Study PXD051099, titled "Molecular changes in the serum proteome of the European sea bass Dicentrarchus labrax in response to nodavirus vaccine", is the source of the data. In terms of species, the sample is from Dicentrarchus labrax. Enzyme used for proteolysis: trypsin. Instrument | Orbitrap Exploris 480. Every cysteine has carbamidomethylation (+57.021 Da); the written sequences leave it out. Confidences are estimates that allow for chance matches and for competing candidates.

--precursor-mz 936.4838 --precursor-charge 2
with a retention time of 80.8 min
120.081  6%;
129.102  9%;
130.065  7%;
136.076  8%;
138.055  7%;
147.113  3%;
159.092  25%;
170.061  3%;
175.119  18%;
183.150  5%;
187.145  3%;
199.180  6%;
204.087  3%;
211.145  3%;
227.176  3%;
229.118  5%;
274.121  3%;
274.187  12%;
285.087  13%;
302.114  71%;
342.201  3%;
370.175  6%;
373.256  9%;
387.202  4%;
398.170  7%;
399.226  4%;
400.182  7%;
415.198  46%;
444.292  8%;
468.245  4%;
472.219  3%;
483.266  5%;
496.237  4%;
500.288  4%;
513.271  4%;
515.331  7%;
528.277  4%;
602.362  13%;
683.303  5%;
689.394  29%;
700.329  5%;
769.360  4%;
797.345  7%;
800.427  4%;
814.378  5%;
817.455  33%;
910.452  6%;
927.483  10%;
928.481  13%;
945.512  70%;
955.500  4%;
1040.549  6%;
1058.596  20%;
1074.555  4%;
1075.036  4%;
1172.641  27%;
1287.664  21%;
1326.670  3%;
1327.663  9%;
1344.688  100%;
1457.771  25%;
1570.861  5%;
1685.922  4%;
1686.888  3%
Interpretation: WDLLGDNIQQSSAAVVR 99%
Modified residues: none
Chemical formula: C81H130N24O27
Monoisotopic mass: 1870.9537 Da
Share of listed intensity explained: 81%
Bond coverage: 15 of 16
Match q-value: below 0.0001
Neutral mass: 1870.953 Da
Fragment ions: y(13) 1344.688 | b(2) 302.114 | y(9) 945.512 | b(3) 415.198 | y(8) 817.455 | y(7) 689.394 | y(11) 1172.641 | imm W 159.092 | y(14) 1457.771 | y(12) 1287.664 | y(10) 1058.596 | y(1) 175.119 | y(6) 602.362 | y(9)-NH3 928.481 | y(2) 274.187 | p-H2O++ 927.483 | y(13)-NH3 1327.663 | y(3) 373.256 | y(4) 444.292 | b(7)-NH3 797.345 | y(5) 515.331 | int LGDN 400.182 | int LL-CO 199.180 | b(7) 814.378 | int DL 229.118 | y(15) 1570.861 | b(6) 700.329 | int DLLG 399.226 | y(8)-NH3 800.427 | b(4) 528.277 | a(3) 387.202 | a(4) 500.288 | int DLL 342.201 | y(13)-H2O 1326.670 | a(2) 274.121 | int LL 227.176